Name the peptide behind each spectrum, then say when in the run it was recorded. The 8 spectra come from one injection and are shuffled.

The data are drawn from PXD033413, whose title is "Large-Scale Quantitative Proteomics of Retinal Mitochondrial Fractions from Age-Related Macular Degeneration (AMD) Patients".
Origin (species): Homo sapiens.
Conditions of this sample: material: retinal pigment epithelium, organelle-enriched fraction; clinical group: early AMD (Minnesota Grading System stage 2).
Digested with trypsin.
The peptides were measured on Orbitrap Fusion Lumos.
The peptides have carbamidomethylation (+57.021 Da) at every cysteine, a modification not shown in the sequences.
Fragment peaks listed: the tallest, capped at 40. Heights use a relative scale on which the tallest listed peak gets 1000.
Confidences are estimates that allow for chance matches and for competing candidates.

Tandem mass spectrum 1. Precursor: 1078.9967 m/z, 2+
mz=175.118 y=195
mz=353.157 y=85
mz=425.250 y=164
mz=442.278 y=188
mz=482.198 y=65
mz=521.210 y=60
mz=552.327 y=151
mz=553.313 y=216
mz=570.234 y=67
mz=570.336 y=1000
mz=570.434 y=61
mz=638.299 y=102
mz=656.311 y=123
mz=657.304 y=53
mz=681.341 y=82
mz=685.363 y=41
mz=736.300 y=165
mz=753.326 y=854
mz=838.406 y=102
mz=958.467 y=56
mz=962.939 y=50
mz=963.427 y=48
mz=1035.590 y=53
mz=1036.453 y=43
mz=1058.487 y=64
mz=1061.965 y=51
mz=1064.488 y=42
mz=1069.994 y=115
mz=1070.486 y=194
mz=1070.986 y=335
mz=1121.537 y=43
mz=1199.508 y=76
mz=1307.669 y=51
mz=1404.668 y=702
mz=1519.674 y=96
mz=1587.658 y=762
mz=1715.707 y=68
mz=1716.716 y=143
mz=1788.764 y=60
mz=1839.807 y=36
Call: SQHERDPWYSWDQPGLR
Confidence in the match: 0.99
Fragment matches: 175.118 (y1), 353.157 (b3), 425.250 (y4-17), 442.278 (y4), 482.198 (b4), 553.313 (y5-17), 570.336 (y5), 638.299 (b5), 685.363 (y6), 736.300 (b6-17), 753.326 (b6), 838.406 (y13^2), 958.467 (y8), 962.939 (y15-17^2), 1036.453 (b8), 1069.994 (prec-18^2), 1070.486 (prec-17^2), 1070.986 (prec-17^2 isotope), 1121.537 (y9), 1199.508 (b9), 1404.668 (y11), 1519.674 (y12), 1587.658 (b12), 1715.707 (b13)
RT (min): 63.8

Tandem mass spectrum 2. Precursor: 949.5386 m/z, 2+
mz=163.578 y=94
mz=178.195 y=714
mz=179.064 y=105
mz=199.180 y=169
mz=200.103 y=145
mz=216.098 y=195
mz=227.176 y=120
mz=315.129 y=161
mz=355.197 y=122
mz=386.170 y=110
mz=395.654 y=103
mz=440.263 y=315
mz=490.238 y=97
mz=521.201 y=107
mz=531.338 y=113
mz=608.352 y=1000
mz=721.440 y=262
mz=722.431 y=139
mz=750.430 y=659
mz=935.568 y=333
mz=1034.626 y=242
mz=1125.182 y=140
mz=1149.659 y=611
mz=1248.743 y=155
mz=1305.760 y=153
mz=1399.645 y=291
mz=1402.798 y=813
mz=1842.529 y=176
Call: LLDGPPGVDVTLLPAPPAR
Confidence in the match: 0.99
Fragment matches: 199.180 (a2), 227.176 (b2), 440.263 (y4), 608.352 (y6), 721.440 (y7), 750.430 (y15^2), 935.568 (y9), 1034.626 (y10), 1149.659 (y11), 1248.743 (y12), 1305.760 (y13), 1402.798 (y14)
RT (min): 127.3

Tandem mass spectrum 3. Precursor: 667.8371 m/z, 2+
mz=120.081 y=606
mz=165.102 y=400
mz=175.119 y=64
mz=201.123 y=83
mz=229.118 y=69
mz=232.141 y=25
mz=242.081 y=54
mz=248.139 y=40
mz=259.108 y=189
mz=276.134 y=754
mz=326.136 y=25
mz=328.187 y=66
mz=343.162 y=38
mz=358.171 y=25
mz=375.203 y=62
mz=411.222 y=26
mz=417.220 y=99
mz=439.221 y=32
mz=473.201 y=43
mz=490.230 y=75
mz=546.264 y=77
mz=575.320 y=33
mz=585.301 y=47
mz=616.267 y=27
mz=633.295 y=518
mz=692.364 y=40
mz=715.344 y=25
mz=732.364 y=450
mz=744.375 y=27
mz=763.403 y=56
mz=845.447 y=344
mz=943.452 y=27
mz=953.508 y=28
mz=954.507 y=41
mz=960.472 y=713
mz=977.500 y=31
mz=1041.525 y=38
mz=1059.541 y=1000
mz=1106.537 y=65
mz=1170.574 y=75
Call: FQVDLVSENAGR
Confidence in the match: 0.99
Fragment matches: 120.081 (Imm-F), 175.119 (y1), 201.123 (internal-DL-28), 229.118 (internal-DL), 232.141 (y2), 248.139 (a2), 259.108 (b2-17), 276.134 (b2), 328.187 (internal-VDL), 343.162 (internal-QVD), 375.203 (b3), 417.220 (y4), 473.201 (b4-17), 490.230 (b4), 546.264 (y5), 585.301 (b5-18), 616.267 (y6-17), 633.295 (y6), 732.364 (y7), 845.447 (y8), 943.452 (y9-17), 960.472 (y9), 1041.525 (y10-18), 1059.541 (y10), 1170.574 (y11-17)
RT (min): 65.8

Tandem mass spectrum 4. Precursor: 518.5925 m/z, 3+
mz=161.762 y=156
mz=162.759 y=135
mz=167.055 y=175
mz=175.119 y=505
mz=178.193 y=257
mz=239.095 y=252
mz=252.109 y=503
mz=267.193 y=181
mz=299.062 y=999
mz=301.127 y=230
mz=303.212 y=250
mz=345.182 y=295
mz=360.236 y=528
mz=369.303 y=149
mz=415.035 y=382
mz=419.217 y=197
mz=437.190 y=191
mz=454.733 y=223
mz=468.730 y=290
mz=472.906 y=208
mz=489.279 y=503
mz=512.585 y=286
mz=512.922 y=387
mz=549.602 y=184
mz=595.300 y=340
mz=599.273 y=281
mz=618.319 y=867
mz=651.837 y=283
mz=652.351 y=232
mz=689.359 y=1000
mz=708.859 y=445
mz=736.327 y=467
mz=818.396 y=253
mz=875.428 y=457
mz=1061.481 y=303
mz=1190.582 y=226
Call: HNLKDAGEAEEGKR
Confidence in the match: 0.99
Fragment matches: 175.119 (y1), 252.109 (b2), 303.212 (y2), 345.182 (y6^2), 360.236 (y3), 468.730 (b9^2), 472.906 (y13^3), 489.279 (y4), 512.585 (prec-18^3), 512.922 (prec-17^3), 595.300 (y11^2), 618.319 (y5), 651.837 (y12^2), 689.359 (y6), 708.859 (y13^2), 818.396 (y7), 875.428 (y8), 1061.481 (y10)
RT (min): 20.4

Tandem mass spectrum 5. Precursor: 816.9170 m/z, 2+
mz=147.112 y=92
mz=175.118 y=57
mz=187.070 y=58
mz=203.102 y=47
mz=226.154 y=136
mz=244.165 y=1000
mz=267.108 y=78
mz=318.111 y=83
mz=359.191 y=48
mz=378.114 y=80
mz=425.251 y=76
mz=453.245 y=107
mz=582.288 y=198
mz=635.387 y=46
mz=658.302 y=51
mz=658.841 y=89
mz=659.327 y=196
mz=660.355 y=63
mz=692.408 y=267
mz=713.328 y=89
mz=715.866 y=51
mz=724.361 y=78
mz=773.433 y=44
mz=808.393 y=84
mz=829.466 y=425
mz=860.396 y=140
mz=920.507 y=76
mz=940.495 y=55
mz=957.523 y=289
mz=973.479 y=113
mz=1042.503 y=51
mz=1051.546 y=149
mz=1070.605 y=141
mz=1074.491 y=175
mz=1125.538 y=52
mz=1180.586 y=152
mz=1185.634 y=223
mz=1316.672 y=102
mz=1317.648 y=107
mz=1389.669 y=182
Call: TTIHEMFLSTLDPK
Confidence in the match: 0.99
Fragment matches: 147.112 (y1), 203.102 (b2), 226.154 (y2-18), 244.165 (y2), 267.108 (internal-HE), 359.191 (y3), 425.251 (a4), 453.245 (b4), 582.288 (b5), 659.327 (y11^2), 660.355 (y6), 713.328 (b6), 715.866 (y12^2), 773.433 (y7), 860.396 (b7), 920.507 (y8), 973.479 (b8), 1042.503 (b9-18), 1051.546 (y9), 1180.586 (y10), 1317.648 (y11), 1389.669 (b12)
Probable second peptide in the scan: GEMMDLQHGSLFLR (2+), giving 175.118 (y1), 187.070 (b2), 318.111 (b3), 635.387 (y5), 692.408 (y6), 829.466 (y7), 957.523 (y8), 1070.605 (y9), 1185.634 (y10), 1316.672 (y11)
RT (min): 88.3

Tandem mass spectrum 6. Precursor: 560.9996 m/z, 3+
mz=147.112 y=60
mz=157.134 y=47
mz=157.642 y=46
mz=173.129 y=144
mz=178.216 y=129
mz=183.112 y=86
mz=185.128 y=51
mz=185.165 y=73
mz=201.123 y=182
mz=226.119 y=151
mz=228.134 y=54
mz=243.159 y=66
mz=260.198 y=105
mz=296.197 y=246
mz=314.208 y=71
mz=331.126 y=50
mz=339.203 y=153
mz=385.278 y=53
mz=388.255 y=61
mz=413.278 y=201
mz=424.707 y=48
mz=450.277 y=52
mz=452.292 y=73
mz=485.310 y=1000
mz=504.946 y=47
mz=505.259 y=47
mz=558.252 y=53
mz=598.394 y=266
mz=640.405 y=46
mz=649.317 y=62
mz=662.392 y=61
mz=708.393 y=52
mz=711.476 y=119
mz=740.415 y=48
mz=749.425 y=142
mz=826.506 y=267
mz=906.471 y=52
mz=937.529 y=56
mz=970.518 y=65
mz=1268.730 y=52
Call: VTLVVGASQDIIPQLK
Confidence in the match: 0.99
Fragment matches: 147.112 (y1), 173.129 (a2), 183.112 (b2-18), 201.123 (b2), 226.119 (internal-PQ), 228.134 (internal-VGA), 243.159 (y4^2), 260.198 (y2), 296.197 (b3-18), 314.208 (b3), 331.126 (internal-SQD), 339.203 (internal-IPQ), 388.255 (y3), 413.278 (b4), 485.310 (y4), 598.394 (y5), 640.405 (b7), 711.476 (y6), 826.506 (y7), 937.529 (y8-17), 970.518 (b10), 1268.730 (y12)
RT (min): 118.1

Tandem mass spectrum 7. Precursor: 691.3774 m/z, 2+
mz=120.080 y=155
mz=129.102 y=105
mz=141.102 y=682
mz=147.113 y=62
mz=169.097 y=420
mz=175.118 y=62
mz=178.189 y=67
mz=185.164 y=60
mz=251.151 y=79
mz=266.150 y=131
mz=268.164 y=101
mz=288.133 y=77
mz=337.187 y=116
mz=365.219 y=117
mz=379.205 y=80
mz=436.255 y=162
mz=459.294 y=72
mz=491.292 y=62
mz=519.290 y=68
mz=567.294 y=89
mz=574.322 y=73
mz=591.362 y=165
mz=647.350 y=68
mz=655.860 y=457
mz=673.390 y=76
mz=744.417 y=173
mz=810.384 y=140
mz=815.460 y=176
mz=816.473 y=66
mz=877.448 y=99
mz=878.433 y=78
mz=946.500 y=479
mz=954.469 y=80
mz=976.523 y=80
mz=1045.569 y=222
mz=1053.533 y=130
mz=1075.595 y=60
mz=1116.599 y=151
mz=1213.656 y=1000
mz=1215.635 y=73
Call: APPAVMAAVDQALK
Confidence in the match: 0.99
Fragment matches: 129.102 (y1-18), 141.102 (a2), 147.113 (y1), 169.097 (b2), 266.150 (b3), 268.164 (internal-PAV), 337.187 (b4), 365.219 (internal-PPAV), 436.255 (b5), 459.294 (y4), 567.294 (b6), 574.322 (y5), 647.350 (y13-17^2), 655.860 (y13^2), 673.390 (y6), 744.417 (y7), 815.460 (y8), 946.500 (y9), 1045.569 (y10), 1116.599 (y11), 1213.656 (y12)
RT (min): 101.8

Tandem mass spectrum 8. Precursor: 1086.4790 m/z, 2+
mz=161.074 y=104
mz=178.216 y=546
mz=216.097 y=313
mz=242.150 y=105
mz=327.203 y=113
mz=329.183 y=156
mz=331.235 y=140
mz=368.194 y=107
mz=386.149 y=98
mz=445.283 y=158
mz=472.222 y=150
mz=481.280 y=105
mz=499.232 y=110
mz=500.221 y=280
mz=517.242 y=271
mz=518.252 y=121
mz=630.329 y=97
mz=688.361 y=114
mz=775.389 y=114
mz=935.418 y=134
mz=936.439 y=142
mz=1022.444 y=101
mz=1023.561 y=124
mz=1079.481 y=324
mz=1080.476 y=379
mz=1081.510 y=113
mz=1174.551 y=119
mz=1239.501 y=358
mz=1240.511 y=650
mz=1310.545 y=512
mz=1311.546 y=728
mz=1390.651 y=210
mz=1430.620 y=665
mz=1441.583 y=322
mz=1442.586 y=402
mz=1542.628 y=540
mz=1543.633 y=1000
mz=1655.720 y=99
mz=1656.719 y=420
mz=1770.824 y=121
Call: GMSQLITMACGSCSNENALK
Confidence in the match: 0.99
Fragment matches: 161.074 (a2), 329.183 (internal-SQL), 331.235 (y3), 386.149 (b4-18), 445.283 (y4), 499.232 (b5-18), 500.221 (b5-17), 517.242 (b5), 630.329 (b6), 688.361 (y6), 775.389 (y7), 935.418 (y8), 1022.444 (y9), 1079.481 (y10), 1080.476 (y10 isotope), 1239.501 (y11), 1310.545 (y12), 1311.546 (y12 isotope), 1441.583 (y13), 1442.586 (y13 isotope), 1542.628 (y14), 1543.633 (y14 isotope), 1655.720 (y15)
RT (min): 86.1